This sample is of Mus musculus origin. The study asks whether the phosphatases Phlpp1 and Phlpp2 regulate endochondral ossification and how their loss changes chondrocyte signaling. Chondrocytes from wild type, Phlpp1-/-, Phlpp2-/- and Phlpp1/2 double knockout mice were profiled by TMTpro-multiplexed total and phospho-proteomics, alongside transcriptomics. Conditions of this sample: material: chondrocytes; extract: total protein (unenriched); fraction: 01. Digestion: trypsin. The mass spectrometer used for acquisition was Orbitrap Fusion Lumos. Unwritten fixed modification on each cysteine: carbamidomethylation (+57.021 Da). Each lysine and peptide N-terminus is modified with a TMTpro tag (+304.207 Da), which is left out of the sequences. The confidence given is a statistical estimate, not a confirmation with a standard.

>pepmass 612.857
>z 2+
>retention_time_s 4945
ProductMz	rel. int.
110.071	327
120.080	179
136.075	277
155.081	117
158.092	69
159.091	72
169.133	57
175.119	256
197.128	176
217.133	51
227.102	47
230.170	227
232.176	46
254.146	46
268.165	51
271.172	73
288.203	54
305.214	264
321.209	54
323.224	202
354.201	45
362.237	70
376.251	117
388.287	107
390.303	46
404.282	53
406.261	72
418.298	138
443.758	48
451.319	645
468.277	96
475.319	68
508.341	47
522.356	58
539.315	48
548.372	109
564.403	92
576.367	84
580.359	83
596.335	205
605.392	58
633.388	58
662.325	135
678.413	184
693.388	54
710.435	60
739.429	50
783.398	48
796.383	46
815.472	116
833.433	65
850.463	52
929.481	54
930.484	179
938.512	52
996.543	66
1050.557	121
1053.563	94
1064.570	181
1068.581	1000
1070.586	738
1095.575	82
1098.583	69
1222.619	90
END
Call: AYGPPFLR
Probability correct: 0.98
Also possible: nothing close
Chemical formula: C53[13C]7H90N12[15N]2O13; Calculated monoisotopic mass: 1223.6987 Da; Explained intensity: 18%; Cleavages seen: 6 of 7; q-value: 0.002; Protein's organism: Mus musculus; Neutral mass: 1223.699 Da; Stretches of unproven order: P5-F6
Peaks accounted for: 120.080: imm(F); 136.075: imm(Y); 158.092: y1-17; 175.119: y1; 288.203: y2; 305.214: whole tag; 376.251: b1; 539.315: b2; 596.335: b3; 693.388: b4